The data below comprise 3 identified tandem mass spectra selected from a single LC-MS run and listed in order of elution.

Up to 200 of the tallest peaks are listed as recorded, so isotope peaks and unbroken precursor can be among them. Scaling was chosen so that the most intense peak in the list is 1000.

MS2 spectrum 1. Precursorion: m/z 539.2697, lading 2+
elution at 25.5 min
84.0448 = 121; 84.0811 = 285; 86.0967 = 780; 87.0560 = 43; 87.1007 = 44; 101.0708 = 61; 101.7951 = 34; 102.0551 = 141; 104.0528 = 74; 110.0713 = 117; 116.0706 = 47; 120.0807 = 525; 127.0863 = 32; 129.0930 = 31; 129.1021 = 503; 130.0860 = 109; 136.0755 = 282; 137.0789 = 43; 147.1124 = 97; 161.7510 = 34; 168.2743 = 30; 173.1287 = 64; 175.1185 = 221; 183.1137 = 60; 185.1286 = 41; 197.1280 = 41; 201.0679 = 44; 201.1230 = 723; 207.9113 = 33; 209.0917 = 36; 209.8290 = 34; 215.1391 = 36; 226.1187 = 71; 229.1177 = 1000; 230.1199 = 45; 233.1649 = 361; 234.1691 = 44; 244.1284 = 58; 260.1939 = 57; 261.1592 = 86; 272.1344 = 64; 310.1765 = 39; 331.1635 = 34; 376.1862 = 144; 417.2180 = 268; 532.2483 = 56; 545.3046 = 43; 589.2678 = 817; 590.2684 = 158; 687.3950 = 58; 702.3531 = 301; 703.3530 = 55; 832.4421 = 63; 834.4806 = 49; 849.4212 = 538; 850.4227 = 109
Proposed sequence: VEFIGDQNR
Confidence: 99%
Alternatives: none
Mods: none | Calculated mass: 1076.5251 Da | Explained intensity: 72%
What each peak is: 229.1177: b2, 589.2678: y5, 86.0967: imm. L/I, 201.1230: a2, 849.4212: y7, 120.0807: imm. F, 233.1649: FI-28 internal, 702.3531: y6, 417.2180: y3, 175.1185: y1, 590.2684: y5 isotope, 376.1862: b3, 102.0551: imm. E, 84.0448: imm. E-18, 850.4227: y7 isotope, 261.1592: FI internal, 272.1344: y2-17, 101.0708: imm. Q, 532.2483: y4, 703.3530: y6 isotope, 230.1199: b2 isotope, 87.1007: imm. L/I isotope, 234.1691: FI-28 internal isotope, 87.0560: imm. N

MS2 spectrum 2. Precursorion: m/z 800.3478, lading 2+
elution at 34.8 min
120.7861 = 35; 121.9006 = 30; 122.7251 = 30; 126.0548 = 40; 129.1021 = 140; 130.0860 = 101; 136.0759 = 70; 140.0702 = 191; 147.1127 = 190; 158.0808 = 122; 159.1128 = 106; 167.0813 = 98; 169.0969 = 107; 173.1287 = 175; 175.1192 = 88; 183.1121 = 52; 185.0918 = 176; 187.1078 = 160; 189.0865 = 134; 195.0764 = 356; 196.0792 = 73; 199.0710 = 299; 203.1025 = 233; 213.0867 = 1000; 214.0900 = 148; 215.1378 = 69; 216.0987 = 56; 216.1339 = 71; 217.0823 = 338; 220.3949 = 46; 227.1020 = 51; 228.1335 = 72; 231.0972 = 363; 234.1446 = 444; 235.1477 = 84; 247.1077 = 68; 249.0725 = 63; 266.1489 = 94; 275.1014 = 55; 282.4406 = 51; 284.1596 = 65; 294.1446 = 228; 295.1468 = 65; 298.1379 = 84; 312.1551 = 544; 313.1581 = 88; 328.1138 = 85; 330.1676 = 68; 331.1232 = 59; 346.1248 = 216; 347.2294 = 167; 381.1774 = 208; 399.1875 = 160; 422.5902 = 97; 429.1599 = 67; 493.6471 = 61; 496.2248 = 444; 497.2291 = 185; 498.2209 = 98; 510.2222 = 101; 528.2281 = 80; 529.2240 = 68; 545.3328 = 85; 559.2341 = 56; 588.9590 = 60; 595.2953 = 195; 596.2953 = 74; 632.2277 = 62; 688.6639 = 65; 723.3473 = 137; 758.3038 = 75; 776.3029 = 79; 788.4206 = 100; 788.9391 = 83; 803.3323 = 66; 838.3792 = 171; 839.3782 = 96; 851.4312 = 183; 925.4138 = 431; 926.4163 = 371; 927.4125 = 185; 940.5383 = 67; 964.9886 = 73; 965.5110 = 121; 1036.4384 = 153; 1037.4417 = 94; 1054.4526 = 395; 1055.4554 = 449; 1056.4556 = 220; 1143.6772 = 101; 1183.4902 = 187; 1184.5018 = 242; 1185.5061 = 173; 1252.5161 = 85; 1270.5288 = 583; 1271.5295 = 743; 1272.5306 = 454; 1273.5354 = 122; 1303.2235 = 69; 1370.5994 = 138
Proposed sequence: ETVSEESDQVC(+45.99)LSK
Confidence: 99%
Alternatives: none
Mods: methylthio (MMTS) blocking on C11 | Calculated mass: 1598.6804 Da | Explained intensity: 72%
What each peak is: 213.0867: b2-18, 1271.5295: y11 isotope, 1270.5288: y11, 312.1551: b3-18, 1272.5306: y11 2nd isotope, 1055.4554: y9 isotope, 234.1446: y2, 496.2248: y4, 925.4138: y8, 1054.4526: y9, 926.4163: y8 isotope, 231.0972: b2, 217.0823: SE internal, 199.0710: SE-18 internal, 1184.5018: y10 isotope, 203.1025: a2, 1056.4556: y9 2nd isotope, 346.1248: SEE internal, 595.2953: y5, 147.1127: y1, 1183.4902: y10, 497.2291: y4 isotope, 927.4125: y8 2nd isotope, 1185.5061: y10 2nd isotope, 838.3792: y7, 347.2294: y3, 187.1078: VS internal, 399.1875: b4-18, 1036.4384: y9-18, 214.0900: b2-18 isotope, 129.1021: y1-18, 723.3473: y6, 189.0865: SE-28 internal, 1273.5354: y11 3rd isotope, 169.0969: VS-18 internal, 159.1128: VS-28 internal, 130.0860: y1-17, 839.3782: y7 isotope, 1037.4417: y9-18 isotope, 313.1581: b3-18 isotope, 1252.5161: y11-18, 328.1138: SEE-18 internal, 235.1477: y2 isotope, 528.2281: b5-18, 596.2953: y5 isotope, 228.1335: QV internal, 216.1339: y2-18, 330.1676: b3, 249.0725: VC(+45.99) internal, 331.1232: SDQ internal

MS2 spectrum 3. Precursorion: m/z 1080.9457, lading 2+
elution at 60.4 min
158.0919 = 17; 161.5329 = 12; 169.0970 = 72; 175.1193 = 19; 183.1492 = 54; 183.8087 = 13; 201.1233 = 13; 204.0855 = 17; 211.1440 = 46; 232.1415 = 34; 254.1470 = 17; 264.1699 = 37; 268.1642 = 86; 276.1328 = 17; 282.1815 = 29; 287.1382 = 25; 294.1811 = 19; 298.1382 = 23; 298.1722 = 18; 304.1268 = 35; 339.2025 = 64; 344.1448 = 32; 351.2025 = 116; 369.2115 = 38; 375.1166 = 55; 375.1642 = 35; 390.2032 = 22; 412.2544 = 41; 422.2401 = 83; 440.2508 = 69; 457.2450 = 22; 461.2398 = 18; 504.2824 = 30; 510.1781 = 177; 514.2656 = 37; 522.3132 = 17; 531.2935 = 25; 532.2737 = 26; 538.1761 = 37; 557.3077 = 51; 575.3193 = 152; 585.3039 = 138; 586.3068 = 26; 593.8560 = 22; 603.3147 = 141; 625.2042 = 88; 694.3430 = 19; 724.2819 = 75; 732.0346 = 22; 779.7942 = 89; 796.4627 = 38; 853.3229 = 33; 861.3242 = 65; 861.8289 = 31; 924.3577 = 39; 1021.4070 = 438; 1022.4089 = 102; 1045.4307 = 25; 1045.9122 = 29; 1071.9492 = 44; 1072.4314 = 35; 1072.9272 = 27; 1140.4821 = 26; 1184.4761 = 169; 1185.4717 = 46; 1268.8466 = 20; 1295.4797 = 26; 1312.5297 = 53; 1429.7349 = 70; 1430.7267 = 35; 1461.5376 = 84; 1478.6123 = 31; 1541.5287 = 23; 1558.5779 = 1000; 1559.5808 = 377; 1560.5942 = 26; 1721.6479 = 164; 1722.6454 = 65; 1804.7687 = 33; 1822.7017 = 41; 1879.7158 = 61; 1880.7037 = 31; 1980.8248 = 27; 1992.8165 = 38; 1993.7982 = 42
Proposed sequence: APLGTYPC(+45.99)QYPAEVDC(+45.99)EGR
Confidence: 99%
Alternatives: none
Mods: methylthio (MMTS) blocking on C8 and methylthio (MMTS) blocking on C16 | Calculated mass: 2159.8785 Da | Explained intensity: 83%
What each peak is: 1558.5779: y13, 1021.4070: y9, 1559.5808: y13 isotope, 510.1781: y4, 1184.4761: y10, 1721.6479: y14, 575.3193: a6, 603.3147: b6, 585.3039: b6-18, 1022.4089: y9 isotope, 779.7942: y13^2, 625.2042: y5, 268.1642: PLG internal, 1461.5376: y12, 422.2401: b5-18, 724.2819: y6, 169.0970: b2, 440.2508: b5, 1722.6454: y14 isotope, 861.3242: y14^2, 339.2025: b4, 1879.7158: y16, 375.1166: PC(+45.99)Q internal, 183.1492: PL-28 internal, 1312.5297: y11, 1185.4717: y10 isotope, 211.1440: PL internal, 1071.9492: precursor-18^2, 412.2544: a5, 1822.7017: y15, 924.3577: y8, 369.2115: PLGT internal, 1992.8165: y17, 264.1699: b3-18, 538.1761: YPC(+45.99)Q internal, 1072.4314: precursor-17^2, 232.1415: y2, 853.3229: y7, 344.1448: EVD internal, 1880.7037: y16 isotope, 861.8289: y14^2 isotope, 282.1815: b3, 1072.9272: precursor-17^2 isotope, 1140.4821: b10, 1560.5942: y13 2nd isotope, 586.3068: b6-18 isotope, 532.2737: PLGTY internal, 1045.4307: y18^2, 298.1382: PAE internal, 175.1193: y1, 158.0919: y1-17

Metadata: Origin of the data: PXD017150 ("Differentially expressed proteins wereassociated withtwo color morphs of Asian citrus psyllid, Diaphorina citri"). Sample source (organism): Diaphorina citri. The protease used was trypsin. The measurements were made on Q Exactive.